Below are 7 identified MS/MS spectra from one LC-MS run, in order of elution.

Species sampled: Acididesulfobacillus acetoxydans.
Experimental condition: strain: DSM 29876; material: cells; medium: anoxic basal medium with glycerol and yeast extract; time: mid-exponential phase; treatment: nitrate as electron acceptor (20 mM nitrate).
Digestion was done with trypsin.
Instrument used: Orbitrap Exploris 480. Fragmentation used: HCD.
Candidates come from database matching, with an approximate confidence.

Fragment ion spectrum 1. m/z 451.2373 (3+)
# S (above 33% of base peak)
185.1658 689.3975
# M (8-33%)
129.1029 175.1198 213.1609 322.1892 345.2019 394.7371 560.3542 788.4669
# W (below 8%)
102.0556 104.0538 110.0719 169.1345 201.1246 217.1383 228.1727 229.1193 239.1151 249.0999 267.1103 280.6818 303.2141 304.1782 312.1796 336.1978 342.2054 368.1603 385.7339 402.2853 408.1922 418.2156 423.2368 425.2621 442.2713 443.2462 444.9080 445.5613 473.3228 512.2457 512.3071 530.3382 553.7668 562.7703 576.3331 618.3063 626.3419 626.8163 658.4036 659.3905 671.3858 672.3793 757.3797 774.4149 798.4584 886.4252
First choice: VKTHEMNSIHR
Assignment confidence: high
Calculated monoisotopic mass: 1350.6827 Da
Matched intensity: 15%
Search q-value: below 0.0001
Residues whose order the peaks leave open: N7-S8
Fragment annotation:
* 102.06 = Imm-E
* 104.05 = Imm-M
* 110.07 = Imm-H
* 175.12 = y1
* 228.17 = b2
* 312.18 = y2
* 418.22 = y10^3
* 425.26 = y3
* 445.56 = prec-NH3^3
* 512.25 = y8^2
* 553.77 = y9-H2O^2
* 562.77 = y9^2
* 618.31 = y10-NH3^2
* 626.34 = y5
* 626.82 = y10^2
* 757.38 = y6
* 886.43 = y7
Looks chimeric with: IVESAVKR, 2+, precursor 451.28. Ions: b2 213.16, y2 303.21, b3 342.21, y3 402.29, y4 473.32, y5 560.35, y6 689.40, y7 788.47

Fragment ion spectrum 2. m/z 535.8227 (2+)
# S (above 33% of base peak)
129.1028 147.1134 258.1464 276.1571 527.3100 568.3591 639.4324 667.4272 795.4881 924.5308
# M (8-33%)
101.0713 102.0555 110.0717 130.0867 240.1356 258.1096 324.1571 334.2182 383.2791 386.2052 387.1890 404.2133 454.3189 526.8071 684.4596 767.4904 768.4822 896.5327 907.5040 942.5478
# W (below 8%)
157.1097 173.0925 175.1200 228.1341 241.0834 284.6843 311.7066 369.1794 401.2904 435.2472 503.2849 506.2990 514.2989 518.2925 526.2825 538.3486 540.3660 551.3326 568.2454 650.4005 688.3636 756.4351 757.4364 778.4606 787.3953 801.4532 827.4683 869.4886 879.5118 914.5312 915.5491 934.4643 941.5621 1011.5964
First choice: RLLANVQEK
Assignment confidence: very high
Calculated monoisotopic mass: 1069.6244 Da
Matched intensity: 82%
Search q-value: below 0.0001
Residues whose order the peaks leave open: none
Fragment annotation:
* 101.07 = Imm-Q
* 102.06 = Imm-E
* 129.10 = y1-H2O
* 130.09 = y1-NH3
* 147.11 = y1
* 228.13 = int VQ
* 258.11 = int QE
* 258.15 = y2-H2O
* 276.16 = y2
* 284.68 = b5^2
* 334.22 = b6^2
* 383.28 = b3
* 386.21 = y3-H2O
* 387.19 = y3-NH3
* 404.21 = y3
* 454.32 = b4
* 503.28 = y4
* 527.31 = prec-NH3^2
* 540.37 = a5
* 551.33 = b5-NH3
* 568.36 = b5
* 639.43 = a6
* 650.40 = b6-NH3
* 667.43 = b6
* 688.36 = y6
* 767.49 = a7
* 778.46 = b7-NH3
* 795.49 = b7
* 801.45 = y7
* 896.53 = y8-H2O
* 907.50 = b8-NH3
* 914.53 = y8
* 924.53 = b8

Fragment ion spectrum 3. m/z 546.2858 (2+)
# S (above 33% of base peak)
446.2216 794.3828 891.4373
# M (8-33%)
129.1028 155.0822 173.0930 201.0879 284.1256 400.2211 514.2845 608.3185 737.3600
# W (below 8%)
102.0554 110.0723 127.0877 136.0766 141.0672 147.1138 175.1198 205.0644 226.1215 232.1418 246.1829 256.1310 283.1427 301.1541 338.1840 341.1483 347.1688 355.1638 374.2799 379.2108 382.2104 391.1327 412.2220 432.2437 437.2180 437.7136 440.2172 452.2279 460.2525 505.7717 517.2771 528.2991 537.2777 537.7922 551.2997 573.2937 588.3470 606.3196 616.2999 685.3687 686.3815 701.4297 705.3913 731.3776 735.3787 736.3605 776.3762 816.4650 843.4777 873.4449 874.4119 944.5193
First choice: M[Oxidation]GADIKIDGR
Assignment confidence: high
Calculated monoisotopic mass: 1090.5441 Da
Matched intensity: 12%
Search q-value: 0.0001
Residues whose order the peaks leave open: none
Fragment annotation:
* 141.07 = b2-CH4SO
* 175.12 = y1
* 205.06 = b2
* 232.14 = y2
* 347.17 = y3
* 391.13 = b4
* 400.22 = y7-NH3^2
* 440.22 = b5-CH4SO
* 460.25 = y4
* 514.28 = prec-CH4SO^2
* 537.28 = prec-H2O^2
* 588.35 = y5
* 701.43 = y6
* 816.47 = y7
* 944.52 = y9
Looks chimeric with: AEPGEGVNYR, 2+, precursor 546.26. Ions: b2 201.09, y2 338.18, b4 355.16, y3 452.23, y4 551.30, y5 608.32, y6 737.36, y7 794.38, y8 891.44

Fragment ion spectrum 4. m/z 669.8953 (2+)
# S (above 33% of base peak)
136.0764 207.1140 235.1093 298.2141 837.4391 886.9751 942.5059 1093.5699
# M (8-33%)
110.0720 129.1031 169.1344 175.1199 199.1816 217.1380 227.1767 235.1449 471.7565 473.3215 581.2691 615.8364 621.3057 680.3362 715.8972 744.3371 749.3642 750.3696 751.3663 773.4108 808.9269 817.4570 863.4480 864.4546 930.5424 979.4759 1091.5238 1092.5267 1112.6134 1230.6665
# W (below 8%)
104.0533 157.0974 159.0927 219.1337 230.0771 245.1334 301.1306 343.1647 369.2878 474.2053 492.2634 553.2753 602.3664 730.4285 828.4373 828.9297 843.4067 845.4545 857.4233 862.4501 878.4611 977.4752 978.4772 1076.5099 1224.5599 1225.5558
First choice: ILAVPSAAVNEVR
Assignment confidence: high
Calculated monoisotopic mass: 1337.7667 Da
Matched intensity: 19%
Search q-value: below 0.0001
Residues whose order the peaks leave open: S6-V12
Fragment annotation:
* 175.12 = y1
* 199.18 = a2
* 227.18 = b2
* 298.21 = b3
* 471.76 = y9^2
* 845.45 = y8
* 942.51 = y9
* 1112.61 = y11
Looks chimeric with: LMNDLQESVMR, 2+, precursor 668.33. Ions: b2 245.13, b4 474.21, y4 492.26, y5 621.31, y6 749.36, y7 862.45, y8 977.48, y9 1091.52

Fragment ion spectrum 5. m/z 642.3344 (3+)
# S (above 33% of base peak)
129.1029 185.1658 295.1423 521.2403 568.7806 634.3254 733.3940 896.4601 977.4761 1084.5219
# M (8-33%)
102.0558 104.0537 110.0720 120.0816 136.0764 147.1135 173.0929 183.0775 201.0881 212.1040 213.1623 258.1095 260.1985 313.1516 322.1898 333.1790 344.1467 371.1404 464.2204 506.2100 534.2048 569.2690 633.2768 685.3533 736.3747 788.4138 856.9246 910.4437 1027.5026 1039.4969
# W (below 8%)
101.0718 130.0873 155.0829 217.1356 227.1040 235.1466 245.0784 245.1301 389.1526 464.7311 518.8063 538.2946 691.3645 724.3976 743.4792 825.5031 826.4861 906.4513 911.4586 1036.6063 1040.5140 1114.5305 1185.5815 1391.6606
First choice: IVDEVLAAHPQSVEDFR
Assignment confidence: high
Calculated monoisotopic mass: 1923.9690 Da
Matched intensity: 18%
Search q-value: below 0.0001
Residues whose order the peaks leave open: D3-V5, L6-A7, P10-D15, F16-R17
Fragment annotation:
* 101.07 = Imm-Q
* 102.06 = Imm-E
* 110.07 = Imm-H
* 120.08 = Imm-F
* 185.17 = a2
* 213.16 = b2
* 322.19 = y2
* 538.29 = b5-H2O
* 685.35 = y12^2
* 736.37 = b14-NH3^2
* 856.92 = y15^2
* 906.45 = y16^2
* 977.48 = y8
* 1114.53 = y9
* 1185.58 = y10

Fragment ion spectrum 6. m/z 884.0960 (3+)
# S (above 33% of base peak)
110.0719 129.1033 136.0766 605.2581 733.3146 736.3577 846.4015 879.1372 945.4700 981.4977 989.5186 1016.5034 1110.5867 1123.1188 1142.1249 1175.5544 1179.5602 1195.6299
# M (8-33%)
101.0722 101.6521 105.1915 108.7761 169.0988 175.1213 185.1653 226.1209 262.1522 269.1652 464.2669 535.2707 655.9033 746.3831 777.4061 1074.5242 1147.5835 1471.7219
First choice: KWLDSIEGSYPAGATEVLQDEEGR
Assignment confidence: high
Calculated monoisotopic mass: 2649.2558 Da
Matched intensity: 50%
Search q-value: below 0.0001
Residues whose order the peaks leave open: K1-S9, P11-A14, D20-G23
Fragment annotation:
* 101.07 = Imm-Q
* 136.08 = Imm-Y
* 169.10 = int PA
* 175.12 = y1
* 226.12 = int PAG
* 605.26 = y5
* 733.31 = y6
* 736.36 = y14^2
* 846.40 = y7
* 945.47 = y8
* 1016.50 = b9
* 1074.52 = y9
* 1175.55 = y10
* 1179.56 = b10
* 1471.72 = y14

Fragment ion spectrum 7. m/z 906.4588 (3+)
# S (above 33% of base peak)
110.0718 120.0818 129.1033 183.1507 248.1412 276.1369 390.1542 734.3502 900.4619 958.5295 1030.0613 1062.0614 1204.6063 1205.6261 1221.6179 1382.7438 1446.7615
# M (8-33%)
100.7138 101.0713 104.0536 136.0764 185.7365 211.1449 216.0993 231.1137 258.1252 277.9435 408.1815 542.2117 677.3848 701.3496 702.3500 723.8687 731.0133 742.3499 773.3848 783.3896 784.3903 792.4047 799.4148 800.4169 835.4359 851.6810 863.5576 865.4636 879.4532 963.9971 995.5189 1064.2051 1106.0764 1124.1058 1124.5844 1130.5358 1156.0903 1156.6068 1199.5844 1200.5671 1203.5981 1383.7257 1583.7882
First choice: QFMSTPVIMVHPNDTIADTIALM[Oxidation]R
Assignment confidence: high
Calculated monoisotopic mass: 2716.3387 Da
Matched intensity: 43%
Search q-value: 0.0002
Residues whose order the peaks leave open: Q1-F2, S4-T5, P6-V7, I8-V10, P12-A17, D18-R24
Fragment annotation:
* 101.07 = a1
* 104.05 = Imm-M
* 110.07 = Imm-H
* 120.08 = Imm-F
* 248.14 = a2
* 258.13 = b2-H2O
* 276.14 = b2
* 390.15 = b3-NH3
* 677.38 = int PVIMVH
* 723.87 = y13^2
* 783.39 = y14-H2O^2
* 792.40 = y14^2
* 835.44 = y7
* 900.46 = prec-H2O^3
* 964.00 = y17^2
* 1030.06 = y19-CH4SO^2
* 1062.06 = y19^2
* 1124.11 = y21-CH4SO^2
* 1156.09 = y21^2
* 1221.62 = y22^2
* 1583.79 = y14